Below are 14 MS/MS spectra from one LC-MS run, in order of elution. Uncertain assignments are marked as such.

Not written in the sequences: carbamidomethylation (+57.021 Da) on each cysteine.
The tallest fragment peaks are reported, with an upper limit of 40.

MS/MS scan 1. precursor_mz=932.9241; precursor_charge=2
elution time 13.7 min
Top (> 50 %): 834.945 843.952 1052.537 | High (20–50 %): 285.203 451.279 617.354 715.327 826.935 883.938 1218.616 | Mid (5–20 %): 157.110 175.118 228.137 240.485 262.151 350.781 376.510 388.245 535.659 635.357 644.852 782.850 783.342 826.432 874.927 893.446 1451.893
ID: RKPS(ph)PS(ph)PPPPTATESR
Assignment confidence: fairly high
Elemental formula: C73H123N23O30P2 | Calculated monoisotopic mass: 1863.8281 Da | Error: +2.9 ppm | Backbone bonds with an ion: 4 of 15 | Organism: Mus musculus
Marked peaks:
mz,ion
157.110,y1-H2O
175.118,y1
262.151,y2
285.203,b2
451.279,b4-H3PO4
715.327,b6-H3PO4
883.938,parent-H3PO4++
1052.537,y10
1218.616,y12-H3PO4

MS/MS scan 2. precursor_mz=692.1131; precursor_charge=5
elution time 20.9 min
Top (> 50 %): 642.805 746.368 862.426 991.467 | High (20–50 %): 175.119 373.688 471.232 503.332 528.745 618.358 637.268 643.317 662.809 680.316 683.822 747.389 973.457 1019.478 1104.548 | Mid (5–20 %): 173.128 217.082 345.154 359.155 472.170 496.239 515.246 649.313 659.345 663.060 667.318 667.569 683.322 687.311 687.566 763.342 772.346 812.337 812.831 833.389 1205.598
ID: HAEQNGPVDGQGDNPGSQAAEHGADTAVPSDGDKK
Assignment confidence: low
Marked peaks:
mz,ion
359.155,b7-NH3++
373.688,y7++
637.268,b6
649.313,y6
746.368,y7
833.389,b8
1019.478,y21++

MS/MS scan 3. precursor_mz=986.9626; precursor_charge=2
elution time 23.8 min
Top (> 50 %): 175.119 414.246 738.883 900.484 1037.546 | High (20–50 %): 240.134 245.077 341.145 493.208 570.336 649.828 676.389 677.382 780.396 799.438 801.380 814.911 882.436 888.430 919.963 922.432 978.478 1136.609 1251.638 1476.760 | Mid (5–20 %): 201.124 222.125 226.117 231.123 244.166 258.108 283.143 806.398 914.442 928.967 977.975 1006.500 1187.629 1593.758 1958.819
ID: EVST(ph)PQDVHTTQGVPAAR
Assignment confidence: high
Elemental formula: C79H130N25O32P | Calculated monoisotopic mass: 1971.9051 Da | Error: +2.8 ppm | Backbone bonds with an ion: 10 of 17 | Organism: Mus musculus
Marked peaks:
mz,ion
175.119,y1
201.124,a2
226.117,int PQ
240.134,int PAA
341.145,int PQD
414.246,y4
570.336,y6
738.883,y14++
780.396,y15-H3PO4++
799.438,y8
900.484,y9
922.432,y17++
1037.546,y10
1136.609,y11
1251.638,y12
1476.760,y14

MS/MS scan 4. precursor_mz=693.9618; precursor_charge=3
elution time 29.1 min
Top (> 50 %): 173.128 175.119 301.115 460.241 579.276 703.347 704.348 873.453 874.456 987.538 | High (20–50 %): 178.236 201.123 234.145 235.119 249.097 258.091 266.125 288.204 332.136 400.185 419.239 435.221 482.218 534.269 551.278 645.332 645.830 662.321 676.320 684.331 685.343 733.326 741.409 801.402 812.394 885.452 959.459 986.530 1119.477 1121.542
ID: EDPCIGSTTCFQSHPSEK
Assignment confidence: fairly high
Elemental formula: C85H130N24O33S2 | Calculated monoisotopic mass: 2078.8674 Da | Error: -1.8 ppm | Backbone bonds with an ion: 6 of 17
Marked peaks:
mz,ion
460.241,y4
684.331,y6
733.326,y13++
812.394,y7
959.459,y8
1119.477,y9
Likely interfering peptide: DGQVIGIGAGQQSR (2+, m/z 693.36): y1 175.119, b3 301.115, b4 400.185, y7 703.347, y9 873.453

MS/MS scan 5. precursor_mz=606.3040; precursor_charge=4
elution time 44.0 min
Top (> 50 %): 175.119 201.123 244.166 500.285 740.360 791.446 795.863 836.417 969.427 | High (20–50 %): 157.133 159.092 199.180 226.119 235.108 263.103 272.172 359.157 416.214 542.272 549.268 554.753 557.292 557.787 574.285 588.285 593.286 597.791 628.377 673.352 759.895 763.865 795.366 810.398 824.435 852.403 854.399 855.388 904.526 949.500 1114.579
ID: DSKDSHTSVTM(ox)EALLYKPIDR
Assignment confidence: fairly high
Elemental formula: C103H168N28O37S | Calculated monoisotopic mass: 2421.1846 Da | Error: +1.0 ppm | Backbone bonds with an ion: 5 of 20 | Organism: Mus musculus
Marked peaks:
mz,ion
175.119,y1
500.285,y4
628.377,y5
791.446,y6
904.526,y7

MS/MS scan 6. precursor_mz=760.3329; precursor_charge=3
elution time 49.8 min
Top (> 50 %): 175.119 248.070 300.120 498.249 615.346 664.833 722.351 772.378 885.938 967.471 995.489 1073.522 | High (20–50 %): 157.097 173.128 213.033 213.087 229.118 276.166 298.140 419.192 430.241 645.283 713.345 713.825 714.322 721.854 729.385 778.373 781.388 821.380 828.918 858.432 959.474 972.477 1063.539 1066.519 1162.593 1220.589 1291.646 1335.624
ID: SCYNLTNPSDSGRGSS(ph)LLDR
Assignment confidence: low
Alternative assignments: SCYNLTNPSDSGRGS(ph)SLLDR (very low); SCYNLTNPS(ph)DSGRGSSLLDR (very low)
The fragments leave the site open.
Organism: Mus musculus
Marked peaks (best match):
mz,ion
175.119,y1
248.070,b2
300.120,int PSD
664.833,y13-H3PO4++
713.825,y13++
714.322,y13++ isotope
721.854,y14-H3PO4++
722.351,y14-H3PO4++ isotope
729.385,y7-H3PO4
772.378,y15-H3PO4++
821.380,y15++
828.918,y16-H3PO4++
885.938,y17-H3PO4++
967.471,y18-H3PO4++

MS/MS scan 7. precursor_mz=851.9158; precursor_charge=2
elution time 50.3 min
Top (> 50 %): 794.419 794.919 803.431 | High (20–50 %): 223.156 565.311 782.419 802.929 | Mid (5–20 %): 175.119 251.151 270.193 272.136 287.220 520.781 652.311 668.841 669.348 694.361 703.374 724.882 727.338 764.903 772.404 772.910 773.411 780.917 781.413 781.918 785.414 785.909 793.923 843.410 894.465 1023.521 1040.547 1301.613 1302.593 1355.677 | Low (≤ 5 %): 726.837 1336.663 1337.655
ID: RLS(ph)RTDLTDYLNR
Assignment confidence: low
Alternative assignments: RLSRT(ph)DLTDYLNR (low)
The fragments leave the site open.
Organism: Mus musculus
Marked peaks (best match):
mz,ion
175.119,y1
270.193,b2
272.136,y2-NH3
520.781,b9-H3PO4++
565.311,y4
724.882,y12-H3PO4++
802.929,parent-H3PO4++
843.410,parent-NH3++
894.465,y7
1040.547,b9-H3PO4

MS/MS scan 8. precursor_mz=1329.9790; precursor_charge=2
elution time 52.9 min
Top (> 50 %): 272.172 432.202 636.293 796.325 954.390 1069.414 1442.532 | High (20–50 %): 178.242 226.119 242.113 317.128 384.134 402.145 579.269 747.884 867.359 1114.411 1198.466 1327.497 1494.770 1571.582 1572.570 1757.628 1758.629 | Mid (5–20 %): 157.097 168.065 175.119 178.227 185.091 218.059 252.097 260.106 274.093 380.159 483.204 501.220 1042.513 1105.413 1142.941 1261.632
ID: VCGPSSS(ph)FGEEDEEDSACGFCPR
Assignment confidence: low
Alternative assignments: VCGPSS(ph)SFGEEDEEDSACGFCPR (very low); VCGPS(ph)SSFGEEDEEDSACGFCPR (very low)
The fragments leave the site open.
Organism: Mus musculus
Marked peaks (best match):
mz,ion
157.097,int PS-CO
175.119,y1
185.091,int PS
218.059,int CG
242.113,int GPS
260.106,b2
272.172,y2
317.128,b3
402.145,int CGPS
432.202,y3
483.204,b5-H2O
579.269,y4
636.293,y5
796.325,y6
867.359,y7
954.390,y8
1069.414,y9
1198.466,y10
1327.497,y11
1442.532,y12
1571.582,y13
1757.628,y15
1758.629,y15 isotope

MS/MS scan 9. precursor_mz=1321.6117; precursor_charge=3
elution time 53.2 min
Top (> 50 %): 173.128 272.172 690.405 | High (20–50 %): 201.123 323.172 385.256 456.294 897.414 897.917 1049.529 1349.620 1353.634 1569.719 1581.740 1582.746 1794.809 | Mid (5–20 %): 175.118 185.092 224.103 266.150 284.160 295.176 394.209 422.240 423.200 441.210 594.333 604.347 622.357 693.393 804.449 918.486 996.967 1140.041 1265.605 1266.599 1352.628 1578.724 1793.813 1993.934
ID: TVVGPSVAPGNTAPSPSSPTS(ph)PTPDGTASSEMNNPHAIPR
Assignment confidence: very low
Alternative assignments: TVVGPSVAPGNTAPS(ph)PSSPTSPTPDGTASSEMNNPHAIPR (very low); TVVGPSVAPGNTAPSPSS(ph)PTSPTPDGTASSEMNNPHAIPR (very low); TVVGPS(ph)VAPGNTAPSPSSPTSPTPDGTASSEMNNPHAIPR (very low)
The fragments leave the site open.
Marked peaks (best match):
mz,ion
173.128,a2
175.118,y1
185.092,int PS
201.123,b2
266.150,int PSV-H2O
272.172,y2
284.160,int PSV
385.256,y3
394.209,y7-NH3++
441.210,int PGNTA
456.294,y4
622.357,b7-H2O
690.405,y6
693.393,b8-H2O
804.449,y7
897.414,y17++
897.917,y17++ isotope
918.486,y8
1049.529,y9
1265.605,y11
1266.599,y11 isotope
1352.628,y12
1353.634,y12 isotope
1581.740,y15
1582.746,y15 isotope
1793.813,y17
1794.809,y36-H2O++

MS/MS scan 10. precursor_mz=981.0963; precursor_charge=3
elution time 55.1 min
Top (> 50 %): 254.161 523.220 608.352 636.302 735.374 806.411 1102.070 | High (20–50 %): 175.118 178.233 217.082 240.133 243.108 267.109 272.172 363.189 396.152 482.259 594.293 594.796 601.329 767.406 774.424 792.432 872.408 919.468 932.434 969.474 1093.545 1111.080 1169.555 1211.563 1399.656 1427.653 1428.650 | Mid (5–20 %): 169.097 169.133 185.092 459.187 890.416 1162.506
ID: RPVSVS(ph)PSS(ph)SQEISENQYAVICSEK
Assignment confidence: low
Alternative assignments: RPVSVS(ph)PSSS(ph)QEISENQYAVICSEK (very low)
The fragments leave the site open.
Marked peaks (best match):
mz,ion
185.092,int PS
217.082,int SE
243.108,int NQ
254.161,b2
363.189,y3
459.187,int SENQ
523.220,y4
608.352,b6-H3PO4
636.302,y5
735.374,y6
792.432,b8-H3PO4
806.411,y7
872.408,b8-H2O
890.416,b8
969.474,y8
1427.653,y12
1428.650,y12 isotope

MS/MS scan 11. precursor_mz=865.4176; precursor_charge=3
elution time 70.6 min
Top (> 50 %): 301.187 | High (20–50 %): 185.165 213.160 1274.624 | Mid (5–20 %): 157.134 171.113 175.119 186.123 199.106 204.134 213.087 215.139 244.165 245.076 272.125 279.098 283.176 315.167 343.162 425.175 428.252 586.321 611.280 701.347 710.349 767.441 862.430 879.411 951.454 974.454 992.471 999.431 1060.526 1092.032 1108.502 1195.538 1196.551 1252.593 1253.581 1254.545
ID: VLTPTQVM(ox)NRPSS(ph)ISWDGLDPGK
Assignment confidence: low
Alternative assignments: VLTPTQVM(ox)NRPS(ph)SISWDGLDPGK (very low)
The fragments leave the site open.
Marked peaks (best match):
mz,ion
171.113,int GL
185.165,a2
186.123,y2-H2O
199.106,int TP
204.134,y2
213.087,int DP
213.160,b2
215.139,int LT
283.176,y3-H2O
301.187,y3
586.321,y6
701.347,y7
879.411,y16-H3PO4++
974.454,y9
1092.032,y20-H3PO4++
1254.545,y11

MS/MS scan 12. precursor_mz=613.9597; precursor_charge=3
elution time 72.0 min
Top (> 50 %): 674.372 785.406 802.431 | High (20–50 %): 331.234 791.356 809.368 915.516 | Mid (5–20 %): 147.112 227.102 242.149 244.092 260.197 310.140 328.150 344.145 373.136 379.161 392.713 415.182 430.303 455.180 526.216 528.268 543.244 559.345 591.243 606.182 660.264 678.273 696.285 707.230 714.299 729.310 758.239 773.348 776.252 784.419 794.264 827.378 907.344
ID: ETS(ph)PETSLIQDEVALK
Assignment confidence: medium
Alternative assignments: ET(ph)SPETSLIQDEVALK (very low)
The fragments leave the site open.
Organism: Mus musculus
Marked peaks (best match):
mz,ion
147.112,y1
227.102,int PE
242.149,int IQ
244.092,int QD
260.197,y2
310.140,int PET-H2O
328.150,int PET
331.234,y3
344.145,int DEV
373.136,int QDE
392.713,y7-H2O++
415.182,int PETS
430.303,y4
526.216,b5-H3PO4
528.268,int PETSL
559.345,y5
606.182,b5-H2O
674.372,y6
707.230,b6-H2O
714.299,b7-H3PO4
784.419,y7-H2O
785.406,y7-NH3
794.264,b7-H2O
802.431,y7
827.378,b8-H3PO4
907.344,b8-H2O
915.516,y8

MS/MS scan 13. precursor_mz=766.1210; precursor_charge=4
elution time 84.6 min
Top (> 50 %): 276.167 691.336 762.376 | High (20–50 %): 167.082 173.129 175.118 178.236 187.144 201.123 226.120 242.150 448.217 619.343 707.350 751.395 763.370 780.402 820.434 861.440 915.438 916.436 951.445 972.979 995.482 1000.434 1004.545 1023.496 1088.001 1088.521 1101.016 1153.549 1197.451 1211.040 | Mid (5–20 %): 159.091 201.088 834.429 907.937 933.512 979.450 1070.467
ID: VDAHGNILLAPMDVHNEMNEVAGSVGDTR
Assignment confidence: fairly high
Elemental formula: C127H205N39O45S2 | Calculated monoisotopic mass: 3060.4393 Da | Error: +5.1 ppm | Backbone bonds with an ion: 11 of 28 | Organism: Mus musculus
Marked peaks:
mz,ion
175.118,y1
276.167,y2
448.217,y4
691.336,y7
707.350,b7
762.376,y8
820.434,b8
861.440,y9
933.512,b9
979.450,b18++
1004.545,b10
1101.016,b20++

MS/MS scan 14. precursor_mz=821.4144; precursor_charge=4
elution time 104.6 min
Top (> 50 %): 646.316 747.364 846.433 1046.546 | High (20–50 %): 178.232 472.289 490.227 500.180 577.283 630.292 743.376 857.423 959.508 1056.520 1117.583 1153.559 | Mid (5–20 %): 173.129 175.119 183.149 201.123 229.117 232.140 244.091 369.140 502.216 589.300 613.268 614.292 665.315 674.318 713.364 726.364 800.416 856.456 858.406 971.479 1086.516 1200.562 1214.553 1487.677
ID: DRNDLVSGIDEFLDQVTVLPPGEWDPSIR
Assignment confidence: fairly high
Elemental formula: C145H224N38O49 | Calculated monoisotopic mass: 3281.6204 Da | Error: +2.5 ppm | Backbone bonds with an ion: 8 of 28 | Organism: Mus musculus
Marked peaks:
mz,ion
175.119,y1
472.289,y4
577.283,y10++
614.292,b5
713.364,b6
857.423,b8
1056.520,y9
1153.559,y10
1214.553,b11
Likely interfering peptide: QAADMILLDDNFASIVTGVEEGR (3+, m/z 822.07): y2 232.140, y4 490.227, b6 630.292, y6 646.316, b7 743.376, y7 747.364, y8 846.433, y10 1046.546, b10 1086.516, y11 1117.583, b11 1200.562

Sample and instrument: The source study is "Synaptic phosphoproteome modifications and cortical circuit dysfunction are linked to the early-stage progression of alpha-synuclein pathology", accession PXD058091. Species sampled: Mus musculus. Cortex homogenized in ammonium bicarbonate with inhibitors, acetone precipitated, reduced/alkylated (iodoethanol), barocycler trypsin digestion, C18 desalting, PolyMAC phosphopeptide enrichment; nanoLC C18 160-min gradient, Orbitrap Fusion Lumos DDA HCD. Experimental condition: strain: C57; material: sensorimotor cortex homogenate; treatment: alpha-synuclein preformed fibrils; time: 3 months post-injection; extract: phosphopeptide enrichment (PolyMAC). Proteolysis: trypsin. Instrument and fragmentation method: Orbitrap Fusion Lumos, HCD.